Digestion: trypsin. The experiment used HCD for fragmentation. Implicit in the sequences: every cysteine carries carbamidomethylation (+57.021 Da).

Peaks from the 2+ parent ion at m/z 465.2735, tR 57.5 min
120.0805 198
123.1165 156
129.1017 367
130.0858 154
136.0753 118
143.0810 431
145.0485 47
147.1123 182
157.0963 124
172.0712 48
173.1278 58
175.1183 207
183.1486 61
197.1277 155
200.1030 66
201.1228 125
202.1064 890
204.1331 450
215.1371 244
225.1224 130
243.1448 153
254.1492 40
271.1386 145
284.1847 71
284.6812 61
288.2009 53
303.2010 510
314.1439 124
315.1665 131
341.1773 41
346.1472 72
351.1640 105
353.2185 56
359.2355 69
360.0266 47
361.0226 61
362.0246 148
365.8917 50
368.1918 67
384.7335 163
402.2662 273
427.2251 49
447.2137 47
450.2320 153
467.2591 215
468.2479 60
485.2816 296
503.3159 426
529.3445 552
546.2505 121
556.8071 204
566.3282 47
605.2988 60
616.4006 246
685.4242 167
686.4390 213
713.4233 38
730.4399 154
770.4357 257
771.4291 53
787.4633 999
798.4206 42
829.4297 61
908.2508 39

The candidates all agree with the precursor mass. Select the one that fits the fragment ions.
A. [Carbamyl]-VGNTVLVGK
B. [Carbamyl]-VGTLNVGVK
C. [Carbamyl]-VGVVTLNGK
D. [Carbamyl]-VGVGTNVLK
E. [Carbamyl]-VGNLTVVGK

Selected: E, [Carbamyl]-VGNLTVVGK. How many b and y ions match? 9 for A, 7 for B, 6 for C, 5 for D and 12 for E.

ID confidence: almost certain
Fragment annotation: 787.4633 -> y8, 303.2010 -> y3, 204.1331 -> y2, 143.0810 -> b1, 503.3159 -> y5, 129.1017 -> y1-18, 402.2662 -> y4, 770.4357 -> y8-17, 616.4006 -> y6, 147.1123 -> y1, 730.4399 -> y7, 130.0858 -> y1-17, 314.1439 -> b3, 200.1030 -> b2, 427.2251 -> b4, 713.4233 -> y7-17